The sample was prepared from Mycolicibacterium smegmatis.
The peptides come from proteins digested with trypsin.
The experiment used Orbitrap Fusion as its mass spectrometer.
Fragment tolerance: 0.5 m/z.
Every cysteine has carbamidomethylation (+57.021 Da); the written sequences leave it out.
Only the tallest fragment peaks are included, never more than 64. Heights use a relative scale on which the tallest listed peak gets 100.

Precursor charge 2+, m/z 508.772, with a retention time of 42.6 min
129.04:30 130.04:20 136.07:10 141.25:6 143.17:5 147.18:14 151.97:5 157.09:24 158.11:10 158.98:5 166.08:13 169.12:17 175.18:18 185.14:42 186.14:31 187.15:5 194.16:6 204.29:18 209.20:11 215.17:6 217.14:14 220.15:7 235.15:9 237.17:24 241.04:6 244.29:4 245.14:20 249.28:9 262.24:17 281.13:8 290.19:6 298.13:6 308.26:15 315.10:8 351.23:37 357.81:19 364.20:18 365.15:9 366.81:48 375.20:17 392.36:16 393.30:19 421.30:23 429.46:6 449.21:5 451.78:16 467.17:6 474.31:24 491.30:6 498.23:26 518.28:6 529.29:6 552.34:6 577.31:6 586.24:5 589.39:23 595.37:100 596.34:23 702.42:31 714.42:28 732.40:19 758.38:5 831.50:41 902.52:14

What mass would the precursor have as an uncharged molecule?
1015.529 Da. Working: subtract the proton mass 1.00728 from the m/z, then multiply by 2.

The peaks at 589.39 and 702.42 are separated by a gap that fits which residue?
Observed 113.03, residue mass 113.08, matched to leucine or isoleucine (L/I).

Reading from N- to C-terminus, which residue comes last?
R (arginine).

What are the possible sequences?
GQELDVLSR
Assignment confidence: 99%

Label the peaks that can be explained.
157.09 is y1-H2O, 169.12 is b2-NH3, 175.18 is y1, 244.29 is y2-H2O, 245.14 is y2-NH3, 262.24 is y2, 298.13 is b3-NH3, 315.10 is b3, 375.20 is y3, 474.31 is y4, 589.39 is y5, 702.42 is y6, 831.50 is y7

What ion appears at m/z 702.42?
The peak at m/z 702.42 is assigned to y6, which represents the last 6 residues (LDVLSR), charge 1+.

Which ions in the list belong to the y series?
y1, y2, y3, y4, y5, y6 and y7.

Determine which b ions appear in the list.
b3.

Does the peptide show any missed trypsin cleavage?
Zero missed sites.